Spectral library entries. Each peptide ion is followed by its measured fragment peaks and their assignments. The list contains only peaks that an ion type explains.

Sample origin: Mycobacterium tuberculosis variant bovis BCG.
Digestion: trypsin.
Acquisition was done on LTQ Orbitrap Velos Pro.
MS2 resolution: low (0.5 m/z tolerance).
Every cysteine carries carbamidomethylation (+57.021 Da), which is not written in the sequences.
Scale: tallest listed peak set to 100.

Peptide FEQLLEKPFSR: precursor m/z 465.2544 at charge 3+
249.10 ... 26 (a2)
253.56 ... 3 (y4 2+)
277.08 ... 21 (b2)
317.80 ... 3 (y5 2+)
382.35 ... 4 (y6 2+)
405.13 ... 4 (b3)
438.83 ... 14 (y7 2+)
495.40 ... 25 (y8 2+)
506.24 ... 17 (y4)
507.23 ... 4 (y4 isotope)
518.26 ... 3 (b4)
559.45 ... 100 (y9 2+)
614.96 ... 11 (y10-H2O 2+)
623.98 ... 34 (y10 2+)
631.30 ... 2 (b5)
632.38 ... 1 (b5 isotope)
760.32 ... 3 (b6)
761.34 ... 1 (b6 isotope)
Confidence: 99%

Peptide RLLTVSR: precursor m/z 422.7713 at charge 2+
157.10 ... 4 (y1-H2O)
158.14 ... 5 (y1-NH3)
175.10 ... 13 (y1)
245.14 ... 7 (y2-NH3)
383.23 ... 4 (b3)
414.08 ... 100 (precursor-H2O 2+)
462.29 ... 5 (y4)
484.37 ... 5 (b4)
555.42 ... 4 (a5)
565.39 ... 3 (b5-H2O)
566.41 ... 3 (b5-NH3)
575.39 ... 14 (y5)
576.45 ... 4 (y5 isotope)
583.39 ... 27 (b5)
584.36 ... 13 (b5 isotope)
642.48 ... 3 (a6)
652.42 ... 4 (b6-H2O)
670.47 ... 18 (b6)
688.46 ... 20 (y6)
689.46 ... 7 (y6 isotope)
Confidence: 99%

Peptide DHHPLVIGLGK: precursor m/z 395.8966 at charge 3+
129.15 ... 4 (y1-H2O)
204.14 ... 6 (y2)
244.25 ... 12 (y5 2+ or b4 2+)
253.11 ... 16 (b2)
293.91 ... 7 (y6 2+)
300.74 ... 38 (b5 2+)
317.24 ... 6 (y3)
350.29 ... 49 (y7 2+ or b6 2+)
372.17 ... 55 (b3-H2O)
373.18 ... 14 (b3-H2O isotope)
374.26 ... 69 (y4)
375.26 ... 10 (y4 isotope)
398.94 ... 6 (y8 2+)
406.95 ... 10 (b7 2+)
435.23 ... 16 (b8 2+)
467.50 ... 10 (y9 2+)
487.37 ... 87 (y5)
488.39 ... 18 (y5 isotope)
491.98 ... 11 (b9 2+)
520.46 ... 10 (b10 2+)
586.42 ... 100 (y6)
587.44 ... 30 (y6 isotope)
600.32 ... 30 (b5)
601.33 ... 7 (b5 isotope)
699.41 ... 32 (b6 or y7)
Confidence: 99%

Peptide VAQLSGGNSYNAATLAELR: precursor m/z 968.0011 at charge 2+
288.21 ... 13 (y2)
412.25 ... 14 (b4)
417.30 ... 34 (y3)
488.32 ... 69 (y4)
601.33 ... 50 (y5)
602.34 ... 16 (y5 isotope)
702.49 ... 100 (y6)
703.46 ... 27 (y6 isotope)
710.45 ... 13 (b8-NH3)
727.39 ... 15 (b8)
773.52 ... 62 (y7)
774.45 ... 20 (y7 isotope)
814.52 ... 18 (b9)
819.07 ... 34 (y16 2+)
844.50 ... 48 (y8)
845.53 ... 24 (y8 isotope)
883.03 ... 60 (y17 2+)
941.61 ... 20 (y9-NH3)
958.53 ... 97 (y9)
959.56 ... 35 (y9 isotope)
1121.57 ... 53 (y10)
1122.63 ... 28 (y10 isotope)
1162.56 ... 29 (b12)
1163.58 ... 19 (b12 isotope)
1208.65 ... 63 (y11)
1209.60 ... 34 (y11 isotope)
1216.51 ... 25 (b13-NH3)
1217.57 ... 14 (b13-NH3 isotope)
1233.56 ... 29 (b13)
1234.61 ... 18 (b13 isotope)
1317.63 ... 15 (b14-NH3)
1322.64 ... 34 (y12)
1323.62 ... 23 (y12 isotope)
1379.70 ... 38 (y13)
1380.78 ... 27 (y13 isotope)
1429.70 ... 18 (b15-H2O)
1430.70 ... 22 (b15-NH3)
1436.70 ... 88 (y14)
1437.67 ... 64 (y14 isotope)
1447.67 ... 17 (b15)
1448.71 ... 19 (b15 isotope)
1518.72 ... 22 (b16)
1519.80 ... 14 (b16 isotope)
1523.85 ... 66 (y15)
1524.72 ... 51 (y15 isotope)
1760.86 ... 16 (b18)
Confidence: 99%

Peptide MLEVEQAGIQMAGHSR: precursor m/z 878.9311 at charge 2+
374.24 ... 13 (b3)
399.27 ... 6 (y3)
456.32 ... 23 (y4)
457.29 ... 6 (y4 isotope)
473.32 ... 6 (b4)
527.38 ... 23 (y5)
528.34 ... 5 (y5 isotope)
602.39 ... 6 (b5)
643.07 ... 6 (y12 2+)
658.45 ... 32 (y6)
659.41 ... 9 (y6 isotope)
692.63 ... 20 (y13 2+)
730.45 ... 8 (b6)
757.08 ... 23 (y14 2+)
768.47 ... 6 (y7-H2O)
769.44 ... 8 (y7-NH3)
783.50 ... 4 (b7-H2O)
786.48 ... 63 (y7)
787.46 ... 25 (y7 isotope)
801.46 ... 16 (b7)
802.40 ... 6 (b7 isotope)
813.68 ... 6 (y15 2+)
858.48 ... 9 (b8)
859.53 ... 4 (b8 isotope)
870.10 ... 10 (precursor-H2O 2+)
899.55 ... 17 (y8)
900.55 ... 7 (y8 isotope)
938.59 ... 4 (y9-H2O)
939.51 ... 5 (y9-NH3)
956.57 ... 100 (y9)
957.53 ... 45 (y9 isotope)
971.58 ... 12 (b9)
972.58 ... 6 (b9 isotope)
1027.58 ... 56 (y10)
1028.55 ... 31 (y10 isotope)
1099.57 ... 6 (b10)
1138.62 ... 10 (y11-NH3)
1139.67 ... 5 (y11-NH3 isotope)
1155.65 ... 40 (y11)
1156.63 ... 21 (y11 isotope)
1230.70 ... 6 (b11)
1266.63 ... 4 (y12-H2O)
1267.68 ... 5 (y12-NH3)
1284.68 ... 34 (y12)
1285.65 ... 20 (y12 isotope)
1301.62 ... 6 (b12)
1302.73 ... 4 (b12 isotope)
1383.80 ... 6 (y13)
1384.69 ... 5 (y13 isotope)
1495.73 ... 8 (b14)
1496.71 ... 7 (b14 isotope)
Confidence: 99%